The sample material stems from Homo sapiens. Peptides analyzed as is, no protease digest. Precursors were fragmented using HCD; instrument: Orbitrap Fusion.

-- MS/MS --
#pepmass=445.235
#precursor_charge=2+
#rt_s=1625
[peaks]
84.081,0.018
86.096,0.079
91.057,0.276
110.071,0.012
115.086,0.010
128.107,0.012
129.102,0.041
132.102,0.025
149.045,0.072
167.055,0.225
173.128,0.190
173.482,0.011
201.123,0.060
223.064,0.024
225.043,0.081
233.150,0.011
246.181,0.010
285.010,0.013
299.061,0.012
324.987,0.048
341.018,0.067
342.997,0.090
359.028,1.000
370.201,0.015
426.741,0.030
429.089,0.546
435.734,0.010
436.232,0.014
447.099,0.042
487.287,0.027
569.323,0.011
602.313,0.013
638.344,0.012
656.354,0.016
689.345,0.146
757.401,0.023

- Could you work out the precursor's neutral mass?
  888.455 Da, where the mass equals 2 times (m/z − 1.00728).

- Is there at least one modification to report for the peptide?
  Nope.

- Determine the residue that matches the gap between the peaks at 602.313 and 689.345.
  With a residue mass of 87.032, serine (S) matches the gap of 87.032.

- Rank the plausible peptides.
  SISDGPSKV (confidence 0.99)

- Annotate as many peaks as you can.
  {"y2": 246.181, "y5": 487.287, "y6": 602.313, "y7": 689.345, "b2": 201.123, "a2": 173.128, "precursor-H2O²⁺": 436.232, "immonium K-NH3": 84.081, "immonium L/I": 86.096}

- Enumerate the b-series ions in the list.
  b2.

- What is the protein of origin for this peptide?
  Coilin (COIL, P38432), residues 256 to 264.